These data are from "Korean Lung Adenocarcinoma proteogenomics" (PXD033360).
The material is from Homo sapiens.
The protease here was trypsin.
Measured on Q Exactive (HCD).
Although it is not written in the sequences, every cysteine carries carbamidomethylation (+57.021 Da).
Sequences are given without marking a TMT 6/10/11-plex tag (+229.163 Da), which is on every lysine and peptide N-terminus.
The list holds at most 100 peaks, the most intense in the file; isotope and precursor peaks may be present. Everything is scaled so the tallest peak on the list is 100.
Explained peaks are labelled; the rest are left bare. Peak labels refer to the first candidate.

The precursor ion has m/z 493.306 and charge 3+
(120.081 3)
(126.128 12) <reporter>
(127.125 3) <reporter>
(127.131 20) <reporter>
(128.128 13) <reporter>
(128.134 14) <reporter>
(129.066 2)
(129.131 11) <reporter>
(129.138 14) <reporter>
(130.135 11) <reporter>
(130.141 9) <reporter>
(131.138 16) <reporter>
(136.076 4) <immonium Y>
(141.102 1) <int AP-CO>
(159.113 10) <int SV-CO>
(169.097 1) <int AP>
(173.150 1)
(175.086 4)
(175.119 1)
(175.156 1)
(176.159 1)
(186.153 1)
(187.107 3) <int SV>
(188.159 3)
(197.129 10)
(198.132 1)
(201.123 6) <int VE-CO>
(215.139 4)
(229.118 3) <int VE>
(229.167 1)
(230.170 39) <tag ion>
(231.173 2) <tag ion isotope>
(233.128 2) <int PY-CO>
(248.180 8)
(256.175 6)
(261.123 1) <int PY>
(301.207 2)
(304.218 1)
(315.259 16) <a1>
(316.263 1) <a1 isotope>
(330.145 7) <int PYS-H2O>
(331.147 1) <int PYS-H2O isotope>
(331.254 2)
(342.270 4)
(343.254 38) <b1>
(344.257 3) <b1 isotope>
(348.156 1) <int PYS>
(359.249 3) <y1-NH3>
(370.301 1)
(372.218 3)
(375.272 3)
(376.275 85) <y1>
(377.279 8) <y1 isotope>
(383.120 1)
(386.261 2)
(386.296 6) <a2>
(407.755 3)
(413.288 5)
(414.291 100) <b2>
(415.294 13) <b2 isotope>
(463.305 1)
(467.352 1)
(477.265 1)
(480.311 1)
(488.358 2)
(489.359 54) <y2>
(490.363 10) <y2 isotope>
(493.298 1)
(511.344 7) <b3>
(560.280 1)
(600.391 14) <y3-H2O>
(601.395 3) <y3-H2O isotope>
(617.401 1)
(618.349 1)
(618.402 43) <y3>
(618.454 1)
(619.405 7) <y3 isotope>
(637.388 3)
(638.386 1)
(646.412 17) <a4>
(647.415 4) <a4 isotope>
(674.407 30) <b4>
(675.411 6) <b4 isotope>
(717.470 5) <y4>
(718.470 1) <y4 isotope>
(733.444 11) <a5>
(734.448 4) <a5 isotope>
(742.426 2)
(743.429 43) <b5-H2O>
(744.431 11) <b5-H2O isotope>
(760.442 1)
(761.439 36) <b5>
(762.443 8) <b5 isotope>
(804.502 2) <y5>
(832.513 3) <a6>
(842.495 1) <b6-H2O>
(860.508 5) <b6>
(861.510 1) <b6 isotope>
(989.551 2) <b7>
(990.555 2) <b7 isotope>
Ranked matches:
* IAPYSVEIK [confident, 99%]
Modifications: only the fixed ones
Calculated mass: 1476.8958 Da
Intensity explained: 90%
Cleavages seen: 8 of 8
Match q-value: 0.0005
Taxon: Homo sapiens
Observed mass: 1476.896 Da